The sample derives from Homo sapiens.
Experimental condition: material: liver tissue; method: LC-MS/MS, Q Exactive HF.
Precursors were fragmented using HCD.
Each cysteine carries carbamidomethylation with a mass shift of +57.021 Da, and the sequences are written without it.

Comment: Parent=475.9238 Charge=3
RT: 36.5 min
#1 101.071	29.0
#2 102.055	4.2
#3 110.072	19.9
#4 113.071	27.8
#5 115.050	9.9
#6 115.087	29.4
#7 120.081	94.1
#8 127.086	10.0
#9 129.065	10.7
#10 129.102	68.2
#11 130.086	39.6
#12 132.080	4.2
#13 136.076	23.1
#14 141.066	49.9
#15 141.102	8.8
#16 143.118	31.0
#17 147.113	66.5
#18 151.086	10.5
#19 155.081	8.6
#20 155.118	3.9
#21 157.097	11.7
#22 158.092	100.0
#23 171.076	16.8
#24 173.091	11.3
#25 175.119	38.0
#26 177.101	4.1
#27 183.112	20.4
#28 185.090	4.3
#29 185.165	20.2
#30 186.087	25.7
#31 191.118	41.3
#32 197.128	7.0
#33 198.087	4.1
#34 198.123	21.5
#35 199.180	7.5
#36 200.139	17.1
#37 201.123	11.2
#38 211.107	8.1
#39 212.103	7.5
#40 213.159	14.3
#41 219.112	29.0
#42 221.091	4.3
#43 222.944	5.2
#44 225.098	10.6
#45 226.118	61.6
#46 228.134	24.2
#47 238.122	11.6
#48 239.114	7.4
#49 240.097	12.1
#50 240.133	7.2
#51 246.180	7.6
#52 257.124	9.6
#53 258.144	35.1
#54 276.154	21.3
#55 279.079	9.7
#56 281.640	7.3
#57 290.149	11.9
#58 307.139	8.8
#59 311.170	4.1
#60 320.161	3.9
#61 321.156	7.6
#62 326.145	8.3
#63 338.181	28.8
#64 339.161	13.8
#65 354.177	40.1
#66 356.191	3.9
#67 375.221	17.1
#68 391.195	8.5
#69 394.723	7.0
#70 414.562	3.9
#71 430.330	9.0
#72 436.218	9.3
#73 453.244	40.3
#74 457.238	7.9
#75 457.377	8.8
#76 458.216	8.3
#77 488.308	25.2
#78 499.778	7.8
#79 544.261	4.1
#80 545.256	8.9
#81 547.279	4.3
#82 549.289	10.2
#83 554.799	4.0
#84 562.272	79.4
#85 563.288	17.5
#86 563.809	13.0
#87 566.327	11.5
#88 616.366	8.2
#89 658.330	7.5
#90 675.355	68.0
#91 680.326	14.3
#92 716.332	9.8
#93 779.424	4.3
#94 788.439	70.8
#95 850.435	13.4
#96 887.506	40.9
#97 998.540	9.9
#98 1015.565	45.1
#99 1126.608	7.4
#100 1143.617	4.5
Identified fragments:
y1 175.119
y2 338.181
y3²⁺ 238.122
y4 562.272
y4²⁺ 281.640
y5 675.355
y6 788.439
y6²⁺ 394.723
y7 887.506
y8 1015.565
y9 1143.617
b2 186.087
y2-NH3 321.156
y3-NH3 458.216
y4-H2O 544.261
y5-NH3 658.330
y8-NH3 998.540
y8-NH3²⁺ 499.778
a2 158.092
internal-PQQ 354.177
internal-QQV 356.191
internal-PQQV 453.244
internal-PQQVI 566.327
imm Q 101.071
imm H 110.072
imm Y 136.076
Best hit: NAPQQVIISHYR
Confidence in the match: 0.99
Formula: C63H100N20O18
Intensity explained: 38%
Bonds covered: 10 of 11
Protein: Solute carrier family 2, facilitated glucose transporter member 2 (SLC2A2, P11168)
Protein's organism: Homo sapiens
Precursor neutral mass: 1424.750 Da
Residues the ladder does not order: N1-A2